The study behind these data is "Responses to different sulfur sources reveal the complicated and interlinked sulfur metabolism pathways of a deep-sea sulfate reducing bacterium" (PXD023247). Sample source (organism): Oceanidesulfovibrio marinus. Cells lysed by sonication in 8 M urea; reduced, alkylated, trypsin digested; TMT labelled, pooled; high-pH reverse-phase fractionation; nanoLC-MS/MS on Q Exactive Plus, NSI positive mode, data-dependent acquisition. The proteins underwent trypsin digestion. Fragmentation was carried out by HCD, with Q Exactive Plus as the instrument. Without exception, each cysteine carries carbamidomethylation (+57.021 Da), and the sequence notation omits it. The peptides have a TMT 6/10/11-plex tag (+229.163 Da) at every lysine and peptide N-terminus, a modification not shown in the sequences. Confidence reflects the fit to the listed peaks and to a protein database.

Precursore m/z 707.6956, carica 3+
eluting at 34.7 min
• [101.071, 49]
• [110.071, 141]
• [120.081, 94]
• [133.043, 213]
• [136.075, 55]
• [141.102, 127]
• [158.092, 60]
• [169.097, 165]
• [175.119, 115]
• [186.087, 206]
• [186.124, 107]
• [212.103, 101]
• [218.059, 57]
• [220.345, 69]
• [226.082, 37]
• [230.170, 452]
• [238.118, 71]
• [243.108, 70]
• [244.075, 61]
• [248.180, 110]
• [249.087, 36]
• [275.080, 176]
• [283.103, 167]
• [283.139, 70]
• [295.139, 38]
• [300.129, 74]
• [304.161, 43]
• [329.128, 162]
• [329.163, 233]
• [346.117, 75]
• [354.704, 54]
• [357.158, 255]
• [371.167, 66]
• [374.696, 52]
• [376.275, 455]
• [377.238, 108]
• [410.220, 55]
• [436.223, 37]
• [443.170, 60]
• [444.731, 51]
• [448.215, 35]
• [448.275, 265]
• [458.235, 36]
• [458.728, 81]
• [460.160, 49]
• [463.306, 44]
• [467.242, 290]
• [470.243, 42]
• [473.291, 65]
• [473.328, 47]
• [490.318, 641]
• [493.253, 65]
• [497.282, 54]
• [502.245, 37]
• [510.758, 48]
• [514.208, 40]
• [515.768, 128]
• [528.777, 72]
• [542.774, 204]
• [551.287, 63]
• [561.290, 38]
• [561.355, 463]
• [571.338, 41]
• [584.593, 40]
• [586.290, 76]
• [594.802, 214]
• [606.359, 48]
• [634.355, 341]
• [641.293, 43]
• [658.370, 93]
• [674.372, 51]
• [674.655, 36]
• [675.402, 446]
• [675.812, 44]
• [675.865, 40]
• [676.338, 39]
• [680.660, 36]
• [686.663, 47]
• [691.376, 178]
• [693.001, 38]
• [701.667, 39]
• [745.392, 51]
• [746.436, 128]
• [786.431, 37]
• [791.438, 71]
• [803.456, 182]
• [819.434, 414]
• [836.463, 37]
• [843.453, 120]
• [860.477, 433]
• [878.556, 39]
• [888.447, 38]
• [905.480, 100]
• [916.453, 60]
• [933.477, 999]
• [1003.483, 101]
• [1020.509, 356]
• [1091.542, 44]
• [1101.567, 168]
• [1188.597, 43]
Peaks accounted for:
  376.28 y1
  490.32 y2
  561.36 y3
  675.40 y4
  746.44 y5
  803.46 y6
  860.48 y7
  1020.51 y8
  510.76 y8^2+
  1091.54 y9
  1188.60 y10
  594.80 y10^2+
  377.24 b1
  448.28 b2
  634.36 b3
  691.38 b4
  819.43 b5
  933.48 b6
  1101.57 b8
  473.29 y2-NH3
  658.37 y4-NH3
  786.43 y6-NH3
  843.45 y7-NH3
  1003.48 y8-NH3
  502.25 y8-NH3^2+
  586.29 y10-NH3^2+
  916.45 b6-NH3
  606.36 a3
  791.44 a5
  905.48 a6
  141.10 internal-PA-CO
  158.09 internal-GQ-CO
  169.10 internal-PA
  186.09 internal-GQ
  212.10 internal-NP
  218.06 internal-CG
  243.11 internal-QN
  275.08 internal-CGG
  283.14 internal-NPA
  300.13 internal-GQN
  329.13 internal-PAC
  346.12 internal-ACGG
  371.17 internal-ANAN
  443.17 internal-NPAC
  514.21 internal-PACGGA
  101.07 imm Q
  120.08 imm F
  133.04 imm C(cam)
  230.17 whole tag
Leading candidate: FAWGQNPACGGANANK, 99%
Molecular formula: C87[13C]8H143N25[15N]2O26S
Precursor error: +1.1 ppm
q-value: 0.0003
From protein: Formate dehydrogenase-N subunit alpha (fdnG, A0A6P1ZH23)
Residues: 548-563
Taxon: Oceanidesulfovibrio marinus